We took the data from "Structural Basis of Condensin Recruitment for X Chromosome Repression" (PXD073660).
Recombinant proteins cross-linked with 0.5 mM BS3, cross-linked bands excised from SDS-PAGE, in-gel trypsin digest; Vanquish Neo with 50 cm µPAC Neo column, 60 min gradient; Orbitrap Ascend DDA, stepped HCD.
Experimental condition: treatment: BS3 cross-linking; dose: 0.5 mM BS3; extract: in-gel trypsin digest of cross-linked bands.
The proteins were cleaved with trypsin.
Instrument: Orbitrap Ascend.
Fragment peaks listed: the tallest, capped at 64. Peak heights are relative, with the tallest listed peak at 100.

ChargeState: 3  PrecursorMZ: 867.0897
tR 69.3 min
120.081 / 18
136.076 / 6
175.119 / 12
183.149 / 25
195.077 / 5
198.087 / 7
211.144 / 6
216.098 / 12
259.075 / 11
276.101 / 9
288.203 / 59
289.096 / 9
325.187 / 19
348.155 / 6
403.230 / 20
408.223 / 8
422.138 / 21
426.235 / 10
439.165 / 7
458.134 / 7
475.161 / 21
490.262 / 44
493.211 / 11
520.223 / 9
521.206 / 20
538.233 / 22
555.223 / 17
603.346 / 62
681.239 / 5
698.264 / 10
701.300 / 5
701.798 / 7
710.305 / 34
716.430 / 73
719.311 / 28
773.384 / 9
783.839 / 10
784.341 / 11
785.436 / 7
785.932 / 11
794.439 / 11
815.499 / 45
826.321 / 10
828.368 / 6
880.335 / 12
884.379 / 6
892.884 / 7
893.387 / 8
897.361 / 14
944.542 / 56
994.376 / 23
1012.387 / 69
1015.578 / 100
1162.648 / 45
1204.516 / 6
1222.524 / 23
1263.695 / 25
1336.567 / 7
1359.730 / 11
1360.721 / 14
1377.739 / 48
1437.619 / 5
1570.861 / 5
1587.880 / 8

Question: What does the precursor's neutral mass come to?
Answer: Take the m/z, subtract 1.00728, multiply what remains by 3, and you get 2598.247 Da.

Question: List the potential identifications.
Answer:
* QM[+15.9949]YVC[+57.0215]QADPINTFAEVLISDLR	99%

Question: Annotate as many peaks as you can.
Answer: 120.081 imm(F); 136.076 imm(Y); 175.119 y1; 183.149 internal PI-CO; 198.087 internal NT-H2O; 211.144 internal PI; 216.098 internal NT; 259.075 b2-NH3; 276.101 b2; 288.203 y2; 289.096 internal C[+57.0215]Q; 325.187 internal PIN; 348.155 internal FAE; 403.230 y3; 422.138 b3-NH3; 426.235 internal PINT; 439.165 b3; 475.161 internal C[+57.0215]QAD; 490.262 y4; 520.223 b4-H2O; 521.206 b4-NH3; 538.233 b4; 603.346 y5; 681.239 b5-NH3; 698.264 b5; 716.430 y6; 785.436 y14-H2O^2+; 785.932 y14-NH3^2+; 794.439 y14^2+; 815.499 y7; 826.321 b6; 880.335 b7-NH3; 897.361 b7; 944.542 y8; 994.376 b8-H2O; 1012.387 b8; 1015.578 y9; 1162.648 y10; 1204.516 b10-H2O; 1222.524 b10; 1263.695 y11; 1336.567 b11; 1359.730 y12-H2O; 1360.721 y12-NH3; 1377.739 y12; 1437.619 b12; 1570.861 y14-NH3; 1587.880 y14

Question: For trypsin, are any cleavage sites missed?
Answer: Zero.

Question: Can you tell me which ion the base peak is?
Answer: For m/z 1015.578, the assignment is y9: the last 9 residues (AEVLISDLR), charge 1+.

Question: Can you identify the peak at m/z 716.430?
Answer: What appears at m/z 716.430 is y6, namely the last 6 residues (LISDLR), charge 1+.

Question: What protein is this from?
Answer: Condensin complex subunit capg-1 (capg-1, G5EFJ4), residues 444 to 465.